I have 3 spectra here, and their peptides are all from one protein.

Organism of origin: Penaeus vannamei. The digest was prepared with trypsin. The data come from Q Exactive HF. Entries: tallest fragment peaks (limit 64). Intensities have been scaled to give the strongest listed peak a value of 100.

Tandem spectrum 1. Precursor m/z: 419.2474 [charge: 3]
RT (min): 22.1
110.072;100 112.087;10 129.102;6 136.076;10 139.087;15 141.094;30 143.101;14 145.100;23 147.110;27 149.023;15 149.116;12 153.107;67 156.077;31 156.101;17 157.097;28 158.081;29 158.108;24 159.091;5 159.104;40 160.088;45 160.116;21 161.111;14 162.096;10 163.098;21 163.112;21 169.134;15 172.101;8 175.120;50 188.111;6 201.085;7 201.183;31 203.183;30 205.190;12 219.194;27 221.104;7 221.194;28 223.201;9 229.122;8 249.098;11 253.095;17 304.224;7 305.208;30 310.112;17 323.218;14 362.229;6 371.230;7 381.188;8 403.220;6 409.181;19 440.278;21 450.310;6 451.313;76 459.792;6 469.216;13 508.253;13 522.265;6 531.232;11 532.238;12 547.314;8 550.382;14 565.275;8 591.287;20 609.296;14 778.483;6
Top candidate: DHGVVTPVK(+304.21) (confidence 99%)
Fragment annotation:
110.072	imm. H
451.313	y1+
305.208	cleaved tag
591.287	b6-H2O+
409.181	b4+
253.095	b2+
310.112	b3+
609.296	b6+
550.382	y2+
508.253	b5+
381.188	a4+
403.220	b8++

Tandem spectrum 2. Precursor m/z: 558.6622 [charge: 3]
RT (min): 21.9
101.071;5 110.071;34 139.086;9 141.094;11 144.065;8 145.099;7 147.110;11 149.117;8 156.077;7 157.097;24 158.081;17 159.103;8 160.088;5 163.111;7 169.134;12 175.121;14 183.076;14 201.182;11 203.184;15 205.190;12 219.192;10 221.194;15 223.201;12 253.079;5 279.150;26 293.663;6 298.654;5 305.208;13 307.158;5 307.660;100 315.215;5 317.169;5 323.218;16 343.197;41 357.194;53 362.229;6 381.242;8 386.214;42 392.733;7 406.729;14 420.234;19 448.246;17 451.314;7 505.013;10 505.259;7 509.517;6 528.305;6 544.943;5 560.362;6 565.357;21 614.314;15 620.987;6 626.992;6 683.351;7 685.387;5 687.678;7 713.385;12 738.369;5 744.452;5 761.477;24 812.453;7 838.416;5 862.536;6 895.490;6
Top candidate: (+304.21)-DHGVVTPVK(+304.21)N (confidence 99%)
Fragment annotation:
307.660	b3++
357.194	b4++
110.071	imm. H
279.150	b2++
157.097	int. GV
761.477	y4+
565.357	y2+
420.234	b1+
448.246	b6-H2O++
614.314	b3+
406.729	b5++
305.208	cleaved tag
713.385	b4+
381.242	y4++
812.453	b5+
895.490	b6-H2O+
862.536	y5+
744.452	y4-NH3+
298.654	b3-H2O++
685.387	a4+

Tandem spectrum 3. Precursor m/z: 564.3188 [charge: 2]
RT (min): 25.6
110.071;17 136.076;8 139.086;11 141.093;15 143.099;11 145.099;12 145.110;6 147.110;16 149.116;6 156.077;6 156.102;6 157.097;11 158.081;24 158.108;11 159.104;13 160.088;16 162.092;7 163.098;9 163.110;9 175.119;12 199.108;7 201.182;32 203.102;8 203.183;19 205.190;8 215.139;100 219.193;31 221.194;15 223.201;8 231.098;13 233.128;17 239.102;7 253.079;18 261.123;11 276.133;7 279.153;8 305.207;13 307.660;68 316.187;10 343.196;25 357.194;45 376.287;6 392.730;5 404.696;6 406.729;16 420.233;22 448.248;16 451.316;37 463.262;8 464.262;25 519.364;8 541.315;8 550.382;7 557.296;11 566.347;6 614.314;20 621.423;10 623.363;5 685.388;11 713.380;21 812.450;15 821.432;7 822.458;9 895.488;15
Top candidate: (+304.21)-DHGVVTPV (confidence 99%)
Fragment annotation:
215.139	y2+
357.194	b4++
420.233	b1+
713.380	b4+
614.314	b3+
110.071	imm. H
448.248	b6-H2O++
406.729	b5++
895.488	b6-H2O+
812.450	b5+
305.207	cleaved tag
557.296	b2+
685.388	a4+
316.187	y3+

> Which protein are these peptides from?
Cathepsin F-like cysteine peptidase protein (C7M84_006040, A0A3R7PSB0).

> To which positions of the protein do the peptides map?
DHGVVTPV (199-206), DHGVVTPVK (199-207), DHGVVTPVKN (199-208).

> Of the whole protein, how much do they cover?
Residues covered: 10; residues in the protein: 410; coverage: 2%.